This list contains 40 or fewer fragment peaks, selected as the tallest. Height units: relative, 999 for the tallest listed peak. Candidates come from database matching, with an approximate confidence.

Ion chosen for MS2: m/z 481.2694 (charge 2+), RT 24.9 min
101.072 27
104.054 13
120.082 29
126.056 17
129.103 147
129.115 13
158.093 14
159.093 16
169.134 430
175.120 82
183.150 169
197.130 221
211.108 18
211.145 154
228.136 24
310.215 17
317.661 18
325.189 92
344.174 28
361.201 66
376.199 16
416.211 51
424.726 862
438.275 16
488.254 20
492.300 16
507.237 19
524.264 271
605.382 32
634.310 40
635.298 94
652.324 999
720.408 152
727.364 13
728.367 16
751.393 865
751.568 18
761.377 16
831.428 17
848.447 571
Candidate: LPVQYWR
Confidence: 99%
Modifications: none; Formula: C47H68N12O10; Precursor mass error: +6.3 ppm; Backbone bonds with an ion: 6 of 6; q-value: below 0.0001; Order taken from the database: none
Marked peaks:
  101.072 imm(Q)
  129.115 imm(R)
  158.093 y1-NH3
  159.093 imm(W)
  169.134 int PV-CO
  175.120 y1
  183.150 a2
  197.130 int PV
  211.145 b2
  228.136 int VQ
  310.215 b3
  325.189 int PVQ
  344.174 y2-NH3
  361.201 y2
  376.199 y5²⁺
  416.211 y6-NH3²⁺
  424.726 y6²⁺
  438.275 b4
  488.254 int PVQY
  507.237 y3-NH3
  524.264 y3
  634.310 y4-H2O
  635.298 y4-NH3
  652.324 y4
  751.393 y5
  831.428 y6-NH3
  848.447 y6

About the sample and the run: Sample conditions: material: cells; genotype: wild type; treatment: electron donor: ethanol; dose: 20 mM; medium: sulfate basal medium with cobalt and vitamin B12; time: mid-exponential phase. Protein cleavage by trypsin. Spectra were recorded on Orbitrap Exploris 480 using HCD fragmentation.